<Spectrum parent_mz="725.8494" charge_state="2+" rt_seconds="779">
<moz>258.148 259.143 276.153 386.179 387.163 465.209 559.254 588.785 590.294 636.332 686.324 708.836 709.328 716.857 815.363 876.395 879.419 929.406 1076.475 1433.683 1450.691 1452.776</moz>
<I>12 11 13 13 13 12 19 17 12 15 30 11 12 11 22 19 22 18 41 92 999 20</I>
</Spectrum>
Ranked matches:
- QFQT[Dehydrated]AQENFVEK	30%
- QFQTAQE[Dehydrated]NFVEK	10%
Measured neutral mass: 1449.684 Da
Assigned peaks (best match): 276.153 (y2 +EK) | 636.332 (y5 +NFV) | 686.324 (b6) | 815.363 (b7 +E) | 929.406 (b8 +N) | 1076.475 (b9 +F) | 386.179 (b3-H2O) | 387.163 (b3-NH3) | 1450.691 (p)

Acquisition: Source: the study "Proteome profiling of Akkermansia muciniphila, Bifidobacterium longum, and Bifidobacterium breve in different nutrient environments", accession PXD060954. The sample was taken from Akkermansia muciniphila ATCC BAA-835. Conditions of this sample: strain: ATCC BAA-835; treatment: monoculture; medium: BHI base medium; material: cell pellet; time: 24 h. Cleaved with trypsin. Spectra were acquired on timsTOF Pro.